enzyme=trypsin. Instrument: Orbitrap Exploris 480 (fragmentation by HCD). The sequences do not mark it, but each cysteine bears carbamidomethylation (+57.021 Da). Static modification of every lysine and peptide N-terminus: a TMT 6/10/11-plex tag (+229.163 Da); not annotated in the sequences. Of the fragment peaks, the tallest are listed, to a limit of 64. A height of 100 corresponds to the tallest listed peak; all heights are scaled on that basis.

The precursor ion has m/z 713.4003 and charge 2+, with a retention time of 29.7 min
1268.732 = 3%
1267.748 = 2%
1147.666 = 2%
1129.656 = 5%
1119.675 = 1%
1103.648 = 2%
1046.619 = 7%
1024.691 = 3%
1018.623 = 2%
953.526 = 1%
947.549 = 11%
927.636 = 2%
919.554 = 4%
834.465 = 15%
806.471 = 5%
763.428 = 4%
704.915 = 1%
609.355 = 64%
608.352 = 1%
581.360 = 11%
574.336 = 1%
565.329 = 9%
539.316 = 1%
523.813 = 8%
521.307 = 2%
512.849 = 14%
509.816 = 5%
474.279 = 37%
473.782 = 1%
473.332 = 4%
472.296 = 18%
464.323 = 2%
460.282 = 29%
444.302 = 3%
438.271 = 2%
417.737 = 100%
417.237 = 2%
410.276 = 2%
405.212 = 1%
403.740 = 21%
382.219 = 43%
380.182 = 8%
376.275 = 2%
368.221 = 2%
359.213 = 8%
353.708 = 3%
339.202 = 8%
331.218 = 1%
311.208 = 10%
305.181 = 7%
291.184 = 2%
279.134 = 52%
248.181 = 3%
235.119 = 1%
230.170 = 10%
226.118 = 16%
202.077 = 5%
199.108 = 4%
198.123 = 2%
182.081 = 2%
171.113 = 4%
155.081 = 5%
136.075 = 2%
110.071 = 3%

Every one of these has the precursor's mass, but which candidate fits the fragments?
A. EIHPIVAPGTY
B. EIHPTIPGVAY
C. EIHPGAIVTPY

C (EIHPGAIVTPY).

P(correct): 0.99
Annotation:
110.071: Imm-H
136.075: Imm-Y
155.081: int. PG
171.113: int. TP-CO
182.081: y_1
199.108: int. TP
226.118: int. PGA
230.170: cleaved tag
235.119: int. HP
279.134: y_2
331.218: a_1
339.202: int. PGAI
359.213: b_1
380.182: y_3
382.219: b_5^2+
417.737: b_6^2+
438.271: int. PGAIV
444.302: a_2
472.296: b_2
474.279: b_7^2+
523.813: b_8^2+
539.316: int. PGAIVT
565.329: b_9-H2O^2+
574.336: b_9^2+
581.360: a_3
609.355: b_3
763.428: b_5
806.471: a_6
834.465: b_6
919.554: a_7
947.549: b_7
1018.623: a_8
1046.619: b_8
1119.675: a_9
1129.656: b_9-H2O
1147.666: b_9